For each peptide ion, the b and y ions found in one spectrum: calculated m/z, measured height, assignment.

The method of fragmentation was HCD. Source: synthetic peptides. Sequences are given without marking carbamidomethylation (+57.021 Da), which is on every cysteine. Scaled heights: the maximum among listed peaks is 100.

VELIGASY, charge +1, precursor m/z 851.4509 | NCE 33
182.081	12	y1
229.118	100	b2
269.113	13	y2
340.150	2	y3
342.202	91	b3
397.172	5	y4
455.286	6	b4
510.256	8	y5
512.308	2	b5
583.345	2	b6

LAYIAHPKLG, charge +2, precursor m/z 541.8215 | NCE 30
185.128	74	b2
189.123	21	y2
276.169	2	y5²⁺
311.687	9	y6²⁺
317.218	12	y3
348.192	68	b3
368.229	10	y7²⁺
414.271	99	y4
447.763	5	b8²⁺
449.761	100	y8²⁺
461.276	8	b4
485.279	40	y9²⁺
504.305	11	b9²⁺
532.313	8	b5
551.330	31	y5
622.367	73	y6
669.372	20	b6
735.451	55	y7
766.425	2	b7
894.520	14	b8
898.515	96	y8
969.552	35	y9

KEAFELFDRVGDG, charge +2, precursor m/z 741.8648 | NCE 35
191.066	3	y2
258.145	26	b2
329.182	26	b3
347.156	3	y4
476.250	10	b4
503.257	76	y5
568.790	7	b9²⁺
605.293	9	b5
618.284	26	y6
704.349	9	b12²⁺
718.377	7	b6
765.353	72	y7
865.445	3	b7
878.437	83	y8
980.472	3	b8
1007.479	71	y9
1136.573	3	b9
1154.548	64	y10
1225.585	100	y11
1354.627	50	y12